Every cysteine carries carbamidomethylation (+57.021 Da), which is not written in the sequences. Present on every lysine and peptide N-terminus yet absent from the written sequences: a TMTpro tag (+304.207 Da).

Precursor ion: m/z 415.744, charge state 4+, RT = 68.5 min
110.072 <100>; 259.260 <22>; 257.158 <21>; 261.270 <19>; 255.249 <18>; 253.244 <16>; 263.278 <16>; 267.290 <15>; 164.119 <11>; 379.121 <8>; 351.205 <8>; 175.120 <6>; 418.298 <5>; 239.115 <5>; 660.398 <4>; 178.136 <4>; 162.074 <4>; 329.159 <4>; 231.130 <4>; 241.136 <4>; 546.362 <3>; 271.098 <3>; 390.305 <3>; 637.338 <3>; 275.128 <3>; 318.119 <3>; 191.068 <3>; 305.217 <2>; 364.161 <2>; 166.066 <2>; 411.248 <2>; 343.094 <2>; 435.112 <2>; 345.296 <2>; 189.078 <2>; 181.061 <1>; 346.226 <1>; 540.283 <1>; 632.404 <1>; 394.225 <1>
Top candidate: IQNHLLPEHVR, probability 99%
PTMs: only the fixed ones
Matched intensity: 46%
Cleavages seen: 7 of 10
Observed mass: 1658.947 Da
Order not shown by the fragments: H4-L6, H9-V10
Fragment matches: 110.072 -> H immonium, 175.120 -> y1, 257.158 -> y2-NH3, 364.161 -> int PEH, 390.305 -> a1, 394.225 -> y3-NH3, 411.248 -> y3, 418.298 -> b1, 540.283 -> y4, 546.362 -> b2, 632.404 -> a3, 637.338 -> y5, 660.398 -> b3

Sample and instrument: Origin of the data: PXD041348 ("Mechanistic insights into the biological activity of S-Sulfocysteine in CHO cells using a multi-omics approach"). Species of origin: Cricetulus griseus. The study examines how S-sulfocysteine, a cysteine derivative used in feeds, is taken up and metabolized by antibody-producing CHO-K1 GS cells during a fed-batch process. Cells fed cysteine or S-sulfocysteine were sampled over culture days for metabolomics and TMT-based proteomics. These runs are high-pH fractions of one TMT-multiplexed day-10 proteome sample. Sample details: run type: fraction series; strain: CHO-K1 GS; material: cells; extract: tryptic peptides, high pH reversed-phase fraction; fraction: fraction 3. The protease used was trypsin. Note that the instrument was timsTOF Pro.